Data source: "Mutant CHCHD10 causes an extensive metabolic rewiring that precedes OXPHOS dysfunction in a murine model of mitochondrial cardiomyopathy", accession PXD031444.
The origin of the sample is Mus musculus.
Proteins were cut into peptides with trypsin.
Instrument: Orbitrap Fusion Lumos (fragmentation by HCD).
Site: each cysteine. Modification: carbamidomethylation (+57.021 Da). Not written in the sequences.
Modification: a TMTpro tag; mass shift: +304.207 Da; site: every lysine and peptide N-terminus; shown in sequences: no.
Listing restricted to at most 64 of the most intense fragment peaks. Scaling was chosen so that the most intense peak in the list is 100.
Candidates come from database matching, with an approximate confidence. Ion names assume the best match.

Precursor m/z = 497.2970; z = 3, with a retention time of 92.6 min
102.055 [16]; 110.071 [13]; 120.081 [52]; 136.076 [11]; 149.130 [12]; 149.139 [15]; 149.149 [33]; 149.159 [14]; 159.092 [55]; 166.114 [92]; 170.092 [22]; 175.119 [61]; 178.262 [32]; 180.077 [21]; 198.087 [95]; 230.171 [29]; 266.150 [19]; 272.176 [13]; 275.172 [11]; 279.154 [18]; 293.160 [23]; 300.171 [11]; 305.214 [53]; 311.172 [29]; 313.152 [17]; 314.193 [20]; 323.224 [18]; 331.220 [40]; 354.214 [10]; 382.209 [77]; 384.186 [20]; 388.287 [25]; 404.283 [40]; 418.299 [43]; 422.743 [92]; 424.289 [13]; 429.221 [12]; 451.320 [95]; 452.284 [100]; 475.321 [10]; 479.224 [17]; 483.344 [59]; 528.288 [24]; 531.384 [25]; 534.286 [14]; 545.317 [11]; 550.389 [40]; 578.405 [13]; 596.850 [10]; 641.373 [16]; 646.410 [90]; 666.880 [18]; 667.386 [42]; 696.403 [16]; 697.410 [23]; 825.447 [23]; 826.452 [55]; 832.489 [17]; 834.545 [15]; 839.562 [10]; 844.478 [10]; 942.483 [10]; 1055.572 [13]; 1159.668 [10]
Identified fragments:
  166.114 y2^2+
  422.743 y6^2+
  646.410 b3
  175.119 y1
  159.092 immonium W
  305.214 cleaved tag
  418.299 b1
  331.220 y2
  531.384 b2
  528.288 y4-17
  314.193 y2-17
  832.489 b4
  641.373 y5-17
  1055.572 y8-17
  429.221 y3-17
  545.317 y4
  1159.668 b7
  942.483 y7-17
  844.478 y6
Proposed peptide: LLDWLVDRR, probability 99%
Elemental formula: C62[13C]7H113N17[15N]2O17 | Calculated mass: 1488.8737 Da | Mass error: -3.1 ppm | Intensity explained: 35% | Cleavages seen: 7 of 8 | Organism: Mus musculus | Measured neutral mass: 1488.869 Da